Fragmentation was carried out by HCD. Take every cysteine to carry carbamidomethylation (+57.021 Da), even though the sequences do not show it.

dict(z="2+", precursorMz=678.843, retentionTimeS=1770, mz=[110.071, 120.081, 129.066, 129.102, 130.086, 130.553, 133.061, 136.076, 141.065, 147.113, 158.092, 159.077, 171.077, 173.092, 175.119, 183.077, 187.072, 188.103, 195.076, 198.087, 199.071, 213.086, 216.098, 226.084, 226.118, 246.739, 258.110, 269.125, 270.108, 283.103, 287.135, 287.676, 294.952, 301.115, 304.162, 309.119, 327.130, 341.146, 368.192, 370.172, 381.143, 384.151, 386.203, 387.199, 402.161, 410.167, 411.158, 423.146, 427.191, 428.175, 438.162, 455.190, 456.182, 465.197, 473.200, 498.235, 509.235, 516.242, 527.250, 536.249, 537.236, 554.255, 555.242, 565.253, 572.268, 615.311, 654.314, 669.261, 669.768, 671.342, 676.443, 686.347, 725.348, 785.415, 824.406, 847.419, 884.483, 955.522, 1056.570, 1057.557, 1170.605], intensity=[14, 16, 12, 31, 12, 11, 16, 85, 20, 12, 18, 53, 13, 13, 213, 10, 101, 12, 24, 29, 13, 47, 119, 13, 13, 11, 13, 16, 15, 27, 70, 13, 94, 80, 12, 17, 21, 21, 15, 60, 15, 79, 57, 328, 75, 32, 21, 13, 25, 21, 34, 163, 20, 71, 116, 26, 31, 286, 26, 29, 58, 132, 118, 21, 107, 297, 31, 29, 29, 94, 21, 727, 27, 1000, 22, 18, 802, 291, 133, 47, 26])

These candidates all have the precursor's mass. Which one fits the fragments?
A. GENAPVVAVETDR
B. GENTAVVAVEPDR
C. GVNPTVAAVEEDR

B

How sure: 99%
Fragment ions:
  175.119 y(1)
  387.199 y(3)
  516.242 y(4)
  615.311 y(5)
  686.347 y(6)
  785.415 y(7)
  884.483 y(8)
  955.522 y(9)
  1056.570 y(10)
  1170.605 y(11)
  187.072 b(2)
  301.115 b(3)
  402.161 b(4)
  473.200 b(5)
  572.268 b(6)
  671.342 b(7)
  158.092 y(1)-17
  370.172 y(3)-17
  498.235 y(4)-18
  283.103 b(3)-18
  384.151 b(4)-18
  455.190 b(5)-18
  554.255 b(6)-18
  555.242 b(6)-17
  654.314 b(7)-17
  725.348 b(8)-17
  159.077 a(2)
  173.092 int TA
  188.103 int NT-28
  198.087 int NT-18
  213.086 int PD
  216.098 int NT
  269.125 int NTA-18
  287.135 int NTA
  386.203 int NTAV